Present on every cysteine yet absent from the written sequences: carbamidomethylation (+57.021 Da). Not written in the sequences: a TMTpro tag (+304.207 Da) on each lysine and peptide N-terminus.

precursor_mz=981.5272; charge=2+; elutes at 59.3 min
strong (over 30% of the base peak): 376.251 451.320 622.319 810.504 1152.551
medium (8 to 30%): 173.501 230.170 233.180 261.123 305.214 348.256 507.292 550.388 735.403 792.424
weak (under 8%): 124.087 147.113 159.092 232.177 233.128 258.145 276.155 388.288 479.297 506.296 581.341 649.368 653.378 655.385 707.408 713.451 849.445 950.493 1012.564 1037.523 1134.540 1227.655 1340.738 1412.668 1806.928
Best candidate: AMDIGGTSDPYVK, 0.99
Calculated monoisotopic mass: 1961.0425 Da | Mass error: -1.4 ppm | Share of listed intensity explained: 84% | Cleavages seen: 12 of 12 | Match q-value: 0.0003 | Protein: Synaptotagmin-7 (Syt7, Q62747) | Observed mass: 1961.040 Da | Stretches of unproven order: none
Annotated peaks: 233.128: PY-CO internal, 261.123: PY internal, 305.214: whole tag, 348.256: a1, 376.251: b1, 451.320: y1, 479.297: a2, 507.292: b2, 550.388: y2, 622.319: b3, 707.408: a4, 713.451: y3, 735.403: b4, 792.424: b5, 810.504: y4, 849.445: b6, 950.493: b7, 1012.564: y6, 1037.523: b8, 1134.540: b9-H2O, 1152.551: b9, 1227.655: y9, 1340.738: y10, 1412.668: b11

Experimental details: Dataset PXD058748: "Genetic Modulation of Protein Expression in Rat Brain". Taxon: Rattus norvegicus. Digestion was done with trypsin. Fragmentation: HCD; instrument: Orbitrap Fusion.